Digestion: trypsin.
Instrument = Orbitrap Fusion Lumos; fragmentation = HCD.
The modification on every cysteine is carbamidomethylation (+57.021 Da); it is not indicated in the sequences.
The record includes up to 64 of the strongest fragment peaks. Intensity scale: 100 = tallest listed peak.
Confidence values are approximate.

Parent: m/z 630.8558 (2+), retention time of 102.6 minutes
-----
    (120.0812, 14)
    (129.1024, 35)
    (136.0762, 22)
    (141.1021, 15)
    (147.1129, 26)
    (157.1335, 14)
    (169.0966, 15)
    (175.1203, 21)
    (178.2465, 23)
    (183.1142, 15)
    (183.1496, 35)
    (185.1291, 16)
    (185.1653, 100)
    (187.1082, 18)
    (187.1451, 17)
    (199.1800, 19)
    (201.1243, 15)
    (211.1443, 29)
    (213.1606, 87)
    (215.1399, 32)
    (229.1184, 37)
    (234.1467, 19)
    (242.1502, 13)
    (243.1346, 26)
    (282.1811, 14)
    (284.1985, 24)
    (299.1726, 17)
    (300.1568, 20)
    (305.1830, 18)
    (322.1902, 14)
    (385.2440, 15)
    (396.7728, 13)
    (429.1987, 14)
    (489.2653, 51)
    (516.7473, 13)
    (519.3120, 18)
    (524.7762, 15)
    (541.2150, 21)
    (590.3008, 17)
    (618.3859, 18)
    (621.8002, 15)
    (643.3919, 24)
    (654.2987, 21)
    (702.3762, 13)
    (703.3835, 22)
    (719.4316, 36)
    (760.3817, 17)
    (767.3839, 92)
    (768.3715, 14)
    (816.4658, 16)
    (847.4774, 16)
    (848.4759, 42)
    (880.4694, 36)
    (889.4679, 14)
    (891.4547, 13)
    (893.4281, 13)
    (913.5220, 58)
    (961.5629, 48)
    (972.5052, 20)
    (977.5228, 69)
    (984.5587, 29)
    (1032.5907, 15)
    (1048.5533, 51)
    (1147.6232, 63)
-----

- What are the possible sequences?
  VIAPILICSM[Oxidation]K [very strong]

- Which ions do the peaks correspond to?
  {"129.1024": "y1-H2O", "147.1129": "y1", "185.1653": "a2", "213.1606": "b2", "282.1811": "int IAP", "284.1985": "b3", "489.2653": "y8²⁺", "524.7762": "y9²⁺", "541.2150": "y4", "590.3008": "y5-CH4SO", "654.2987": "y5", "703.3835": "y6-CH4SO", "767.3839": "y6", "816.4658": "y7-CH4SO", "880.4694": "y7", "913.5220": "y8-CH4SO", "977.5228": "y8", "984.5587": "y9-CH4SO", "1048.5533": "y9"}